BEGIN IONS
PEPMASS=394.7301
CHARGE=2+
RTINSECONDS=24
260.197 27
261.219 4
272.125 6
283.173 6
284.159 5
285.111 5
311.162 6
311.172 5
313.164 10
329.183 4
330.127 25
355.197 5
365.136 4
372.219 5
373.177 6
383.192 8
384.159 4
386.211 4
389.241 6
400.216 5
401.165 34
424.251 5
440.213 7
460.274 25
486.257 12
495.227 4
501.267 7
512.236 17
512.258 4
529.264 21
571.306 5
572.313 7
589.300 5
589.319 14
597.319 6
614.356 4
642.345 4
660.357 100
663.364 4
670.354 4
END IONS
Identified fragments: 260.20 is y2; 272.13 is internal-AEA; 311.17 is b3-H2O; 313.16 is b6-NH3 2+; 329.18 is b3; 330.13 is internal-EAE; 372.22 is y3-NH3; 383.19 is b4-NH3; 386.21 is parent-NH3 2+; 389.24 is y3; 400.22 is b4; 401.17 is internal-AEAE; 460.27 is y4; 501.27 is a5; 512.24 is b5-NH3; 529.26 is b5; 571.31 is y5-H2O; 589.32 is y5; 642.35 is b6; 660.36 is y6
Leading candidate: KAEAELK
ID confidence: secure
Modified residues: none; Mass error: +2.1 ppm; Bond coverage: 6 of 6; Organism: Brucella abortus; Neutral mass: 787.446 Da; Order not shown by the fragments: none

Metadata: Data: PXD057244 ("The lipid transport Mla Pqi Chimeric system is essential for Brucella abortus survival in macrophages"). organism=Brucella abortus. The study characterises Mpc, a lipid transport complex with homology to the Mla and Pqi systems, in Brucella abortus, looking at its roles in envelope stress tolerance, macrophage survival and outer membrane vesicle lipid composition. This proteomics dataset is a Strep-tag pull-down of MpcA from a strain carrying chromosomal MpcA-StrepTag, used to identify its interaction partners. Sample details: material: cell lysate; extract: Strep-tag affinity pull-down of MpcA (MagStrep XT beads). The sample was digested using trypsin. Data were collected on timsTOF Pro.